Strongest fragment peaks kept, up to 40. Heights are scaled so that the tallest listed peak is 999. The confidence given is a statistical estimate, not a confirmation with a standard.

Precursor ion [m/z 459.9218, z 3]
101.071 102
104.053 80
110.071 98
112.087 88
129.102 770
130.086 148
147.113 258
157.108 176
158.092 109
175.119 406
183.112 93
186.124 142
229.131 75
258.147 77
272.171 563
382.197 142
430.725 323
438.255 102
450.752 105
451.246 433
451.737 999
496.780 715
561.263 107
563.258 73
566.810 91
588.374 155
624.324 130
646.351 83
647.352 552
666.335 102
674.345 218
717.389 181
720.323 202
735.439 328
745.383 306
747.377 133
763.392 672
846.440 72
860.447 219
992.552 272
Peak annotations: H immonium 110.071, y1-H2O 129.102, y1-NH3 130.086, y1 147.113, y9(2+) 496.780, y11-H2O(2+) 566.810, y12-NH3(2+) 624.324, y9 992.552
Peptide matches: {"LNGTPDNHVLAVK": 0.60}
Neutral mass: 1376.744 Da
Another precursor seems to contribute: RPGCFLAR/2 at m/z 460.25, with y1 175.119, b5 561.263, y6 666.335, b6 674.345, b7 745.383, y7 763.392

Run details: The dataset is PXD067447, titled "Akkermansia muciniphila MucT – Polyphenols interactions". Organism(s): Akkermansia muciniphila ATCC BAA-835. The sample: strain: MucT (ATCC BAA-835); material: cells; medium: basal medium; treatment: vehicle control; time: 21 h. Proteins were digested with trypsin. Instrument and fragmentation method: Orbitrap Exploris 480, HCD.